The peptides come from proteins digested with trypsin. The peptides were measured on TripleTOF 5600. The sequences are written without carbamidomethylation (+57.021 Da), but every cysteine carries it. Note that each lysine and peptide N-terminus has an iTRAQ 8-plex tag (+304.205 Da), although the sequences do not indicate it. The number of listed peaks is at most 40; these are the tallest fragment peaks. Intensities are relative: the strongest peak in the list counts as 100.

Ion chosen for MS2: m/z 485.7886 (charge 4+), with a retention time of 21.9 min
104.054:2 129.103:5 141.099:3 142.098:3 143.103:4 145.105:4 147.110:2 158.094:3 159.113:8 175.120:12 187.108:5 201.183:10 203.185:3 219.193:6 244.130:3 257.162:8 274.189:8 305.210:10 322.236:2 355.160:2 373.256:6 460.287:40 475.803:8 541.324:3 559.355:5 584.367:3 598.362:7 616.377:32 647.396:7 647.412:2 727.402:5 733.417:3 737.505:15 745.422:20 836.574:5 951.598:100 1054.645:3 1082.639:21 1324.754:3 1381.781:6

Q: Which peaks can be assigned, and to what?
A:
b3: 951.60
y4: 460.29
y6: 616.38
b4: 1082.64
y7: 745.42
b1: 737.51
y1: 175.12
tag ion: 305.21
y2: 274.19
y2-NH3: 257.16
internal VS-CO: 159.11
b5²⁺: 598.36
y3: 373.26
b7: 1381.78
b2: 836.57
y5: 559.36
internal VS: 187.11
y7-H2O: 727.40
y1-NH3: 158.09
a4: 1054.65
b6: 1324.75
internal GVS: 244.13
immonium M: 104.05

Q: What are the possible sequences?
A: KVDMLEGVSVVR (99%)

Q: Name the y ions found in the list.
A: y1, y2, y3, y4, y5, y6 and y7.